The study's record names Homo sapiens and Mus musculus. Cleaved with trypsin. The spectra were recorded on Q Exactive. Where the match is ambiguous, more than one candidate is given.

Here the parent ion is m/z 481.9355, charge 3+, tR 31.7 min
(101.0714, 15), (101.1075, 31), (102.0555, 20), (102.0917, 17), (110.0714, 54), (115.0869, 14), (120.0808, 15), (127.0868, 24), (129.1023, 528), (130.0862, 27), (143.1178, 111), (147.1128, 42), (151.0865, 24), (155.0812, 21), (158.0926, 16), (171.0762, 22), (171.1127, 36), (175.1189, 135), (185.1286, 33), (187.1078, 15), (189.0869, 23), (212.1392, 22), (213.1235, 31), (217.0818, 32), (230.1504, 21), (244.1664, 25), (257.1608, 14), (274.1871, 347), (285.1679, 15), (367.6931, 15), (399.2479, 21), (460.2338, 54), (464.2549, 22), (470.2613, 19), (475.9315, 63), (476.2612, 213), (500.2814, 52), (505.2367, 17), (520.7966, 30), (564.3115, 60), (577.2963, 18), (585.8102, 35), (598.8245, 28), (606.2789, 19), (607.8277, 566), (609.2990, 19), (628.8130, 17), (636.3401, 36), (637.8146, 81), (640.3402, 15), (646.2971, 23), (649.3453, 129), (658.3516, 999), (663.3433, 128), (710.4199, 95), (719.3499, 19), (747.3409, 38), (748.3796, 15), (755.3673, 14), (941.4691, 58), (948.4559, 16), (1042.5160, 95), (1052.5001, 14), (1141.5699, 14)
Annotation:
m/z 175.1189: y1 +R
m/z 274.1871: y2 +V
m/z 500.2814: y4 +PE
m/z 710.4199: y6 +PL
m/z 520.7966: y9^2+ +SSR
m/z 564.3115: y10^2+ +S
m/z 607.8277: y11^2+ +S
m/z 658.3516: y12^2+ +T
m/z 230.1504: b2 +KT
m/z 367.6931: b7^2+
m/z 585.8102: b11^2+
m/z 158.0926: y1-NH3
m/z 257.1608: y2-NH3
m/z 598.8245: y11-H2O^2+
m/z 649.3453: y12-H2O^2+
m/z 212.1392: b2-H2O
m/z 213.1235: b2-NH3
m/z 577.2963: b11-NH3^2+
m/z 101.1075: a1
m/z 475.9315: precursor-H2O^3+
m/z 476.2612: precursor-NH3^3+
m/z 171.0762: int(TS-H2O)
m/z 189.0869: int(TS)
m/z 102.0555: immonium E
Shortlist:
1. KTSSSSRPLPEVR, almost certain
Modifications: none
Monoisotopic mass: 1442.7841 Da
Mass error: +0.4 ppm
Backbone bonds with an ion: 8 of 12
Protein: SH3 and PX domain-containing protein 2B (SH3PXD2B, A1X283)
Taxon: Homo sapiens
Neutral mass: 1442.785 Da
Order not shown by the fragments: S5-R7, P8-L9, P10-E11